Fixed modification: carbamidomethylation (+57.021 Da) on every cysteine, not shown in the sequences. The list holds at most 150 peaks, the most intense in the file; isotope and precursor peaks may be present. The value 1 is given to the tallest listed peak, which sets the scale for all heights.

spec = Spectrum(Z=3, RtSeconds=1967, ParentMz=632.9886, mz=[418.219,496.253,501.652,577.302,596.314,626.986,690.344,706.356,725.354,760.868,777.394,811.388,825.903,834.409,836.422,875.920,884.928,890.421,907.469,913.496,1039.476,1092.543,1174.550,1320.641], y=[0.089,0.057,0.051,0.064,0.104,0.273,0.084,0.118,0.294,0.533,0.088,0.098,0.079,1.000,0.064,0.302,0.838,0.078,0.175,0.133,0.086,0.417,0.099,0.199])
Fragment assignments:
b(5)	577.302
y(11)++	596.314
precursor-H2O+++	626.986
y(13)++	725.354
y(14)++	760.868
b(15)++	811.388
y(15)-NH3++	825.903
y(15)++	834.409
y(7)	836.422
b(16)++	875.920
y(16)++	884.928
y(8)-NH3	890.421
y(8)	907.469
y(10)	1092.543
y(12)	1320.641
Interpretation: KTFAEEVNAAFRDAAEK
Reliability: firm, 99%
Alternative assignments: none in contention
Mods: none; Calculated mass: 1895.9377 Da; Cleavages seen: 11 of 16; Observed mass: 1895.944 Da; Residues the ladder does not order: N8-A9, F11-A15

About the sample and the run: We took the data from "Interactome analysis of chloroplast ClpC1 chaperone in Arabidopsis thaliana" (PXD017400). The sample was obtained from Arabidopsis thaliana. Experimental condition: material: rosette leaf, StrepTactin affinity eluate. Digestion: trypsin. Instrument used: Q Exactive.